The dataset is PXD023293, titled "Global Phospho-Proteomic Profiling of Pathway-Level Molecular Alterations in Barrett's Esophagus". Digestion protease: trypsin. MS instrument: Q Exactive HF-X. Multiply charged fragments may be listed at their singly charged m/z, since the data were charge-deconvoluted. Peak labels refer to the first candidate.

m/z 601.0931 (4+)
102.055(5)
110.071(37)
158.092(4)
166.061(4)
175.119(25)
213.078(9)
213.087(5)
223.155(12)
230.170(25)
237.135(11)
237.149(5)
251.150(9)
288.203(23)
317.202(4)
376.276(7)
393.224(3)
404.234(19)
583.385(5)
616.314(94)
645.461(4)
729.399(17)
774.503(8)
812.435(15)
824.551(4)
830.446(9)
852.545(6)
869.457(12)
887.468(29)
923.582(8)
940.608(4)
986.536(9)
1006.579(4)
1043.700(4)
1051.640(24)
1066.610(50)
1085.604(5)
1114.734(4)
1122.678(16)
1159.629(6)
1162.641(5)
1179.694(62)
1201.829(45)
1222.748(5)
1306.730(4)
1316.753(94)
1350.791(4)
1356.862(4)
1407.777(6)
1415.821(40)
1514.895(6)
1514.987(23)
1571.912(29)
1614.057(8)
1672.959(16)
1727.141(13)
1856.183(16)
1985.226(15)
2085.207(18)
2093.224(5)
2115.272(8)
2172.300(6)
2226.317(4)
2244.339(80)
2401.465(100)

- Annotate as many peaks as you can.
  y8 = 1316.753, b4 = 616.314, y7 = 1179.694, y6 = 1066.610, y9 = 1415.821, imm H = 110.071, y11 = 1571.912, b7 = 887.468, y1 = 175.119, tag ion = 230.170, b2 = 404.234, b5 = 729.399, y12 = 1672.959, b6-18 = 812.435, b7-18 = 869.457, HI-28 internal = 223.155, VH internal = 237.135, b6 = 830.446, b8 = 986.536, HI internal = 251.150, y4 = 774.503, y10 = 1514.895, b9 = 1085.604, imm E = 102.055, PD internal = 213.087, y1-17 = 158.092, b1 = 317.202, y3 = 645.461, GVVH internal = 393.224

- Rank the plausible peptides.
  * [+229.1629]-SSPDLTGVVHIYEELK[+229.1629]R - high, 99%

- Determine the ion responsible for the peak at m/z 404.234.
  The identity of the m/z 404.234 peak is b2: the first 2 residues (SS), charge 1+.

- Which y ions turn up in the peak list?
  y1, y3, y4, y6, y7, y8, y9, y10, y11 and y12.

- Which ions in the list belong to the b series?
  b1, b2, b4, b5, b6, b7, b8 and b9.